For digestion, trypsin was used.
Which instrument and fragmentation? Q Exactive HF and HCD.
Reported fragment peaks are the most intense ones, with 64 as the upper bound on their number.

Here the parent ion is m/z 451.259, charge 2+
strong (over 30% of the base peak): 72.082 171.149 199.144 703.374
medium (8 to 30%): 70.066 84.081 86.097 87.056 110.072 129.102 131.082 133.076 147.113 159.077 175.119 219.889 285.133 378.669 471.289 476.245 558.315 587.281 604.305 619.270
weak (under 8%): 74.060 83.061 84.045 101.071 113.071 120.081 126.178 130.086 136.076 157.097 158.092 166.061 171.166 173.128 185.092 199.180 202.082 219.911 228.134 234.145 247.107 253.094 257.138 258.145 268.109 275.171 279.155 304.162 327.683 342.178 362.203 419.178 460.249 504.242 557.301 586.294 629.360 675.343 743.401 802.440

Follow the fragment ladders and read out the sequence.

The precursor m/z of 451.259 at charge 2+ translates to a neutral mass of 900.503 Da.

y-ion series, C-terminus onward, starting at 19.018 (water plus a proton):
y1 147.113: +128.095 = K
y2 275.171: +128.058 = Q
y3 362.203: +87.032 = S
y4 476.245: +114.042 = N
y5 604.305: +128.060 = Q
y6 703.374: +99.069 = V
y7 802.440: +99.066 = V
What remains between the final y ion and the whole peptide (MH+)? 99.07 = V

The spectrum matches VVVQNSQK, whose calculated mass is 900.503 Da.

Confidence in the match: secure
Fragment assignments:
mz,ion
72.082,imm V
84.045,imm Q-NH3
84.081,imm K-NH3
87.056,imm N
101.071,imm Q
129.102,y1-H2O
130.086,y1-NH3
147.113,y1
171.149,a2
199.144,b2
202.082,int. NS
228.134,int. VQ
258.145,y2-NH3
275.171,y2
342.178,int. VQN
362.203,y3
476.245,y4
586.294,y5-H2O
587.281,y5-NH3
604.305,y5
703.374,y6
802.440,y7